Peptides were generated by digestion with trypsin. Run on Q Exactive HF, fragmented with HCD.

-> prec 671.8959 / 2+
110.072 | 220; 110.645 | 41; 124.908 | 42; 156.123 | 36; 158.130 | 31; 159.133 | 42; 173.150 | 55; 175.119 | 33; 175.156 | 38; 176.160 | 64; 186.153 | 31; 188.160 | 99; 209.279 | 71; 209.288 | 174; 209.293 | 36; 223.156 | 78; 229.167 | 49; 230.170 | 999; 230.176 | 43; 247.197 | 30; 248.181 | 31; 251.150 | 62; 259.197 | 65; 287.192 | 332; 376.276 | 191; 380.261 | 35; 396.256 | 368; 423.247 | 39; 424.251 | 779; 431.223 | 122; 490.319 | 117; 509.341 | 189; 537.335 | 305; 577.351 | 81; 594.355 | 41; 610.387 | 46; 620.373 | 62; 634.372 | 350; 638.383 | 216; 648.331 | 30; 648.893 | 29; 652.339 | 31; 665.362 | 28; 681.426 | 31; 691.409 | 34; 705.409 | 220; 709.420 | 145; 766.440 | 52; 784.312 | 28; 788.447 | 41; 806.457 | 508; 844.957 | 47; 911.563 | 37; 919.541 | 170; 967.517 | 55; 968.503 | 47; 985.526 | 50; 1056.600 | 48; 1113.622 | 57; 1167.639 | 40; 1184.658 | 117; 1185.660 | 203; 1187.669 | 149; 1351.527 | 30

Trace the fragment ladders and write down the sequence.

In neutral form, the 2+ precursor at m/z 671.8959 has a mass of 1341.777 Da.

The y series is read from the C-terminus and starts from water plus a proton (19.018):
y1 376.276: +357.258 = K(+229.16)
y2 490.319: +114.043 = N
y3 577.351: +87.032 = S
y4 634.372: +57.021 = G
y5 705.409: +71.037 = A
y6 806.457: +101.048 = T
y7 919.541: +113.084 = L/I
y8 1056.600: +137.059 = H
The gap from the last y ion to the whole peptide (MH+) is 286.18, which corresponds to G with the terminal +229.16

b ions: N-terminus first, starting mass one proton (1.007):
b1 287.192: +286.185 = G with the terminal +229.16
b2 424.251: +137.059 = H
b3 537.335: +113.084 = L/I
b4 638.383: +101.048 = T
b5 709.420: +71.037 = A
b6 766.440: +57.020 = G
b8 967.517: +201.077 = possibly N + S (order not shown)
MH+ less water exceeds the last b ion by 357.26, corresponding to K(+229.16)

The spectrum matches (tmt)-GHITAGSNK(tmt), whose calculated mass is 1341.777 Da. Note that the steps do not separate L from I.

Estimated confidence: high, 99%
Fragment matches: 110.07 is imm(H), 223.16 is internal HI-CO, 230.17 is tag ion, 251.15 is internal HI, 259.20 is a_1, 287.19 is b_1, 376.28 is y_1, 396.26 is a_2, 424.25 is b_2, 490.32 is y_2, 509.34 is a_3, 537.34 is b_3, 577.35 is y_3, 610.39 is a_4, 620.37 is b_4-H2O, 634.37 is y_4, 638.38 is b_4, 681.43 is a_5, 691.41 is b_5-H2O, 705.41 is y_5, 709.42 is b_5, 766.44 is b_6, 788.45 is y_6-H2O, 806.46 is y_6, 919.54 is y_7, 967.52 is b_8, 1056.60 is y_8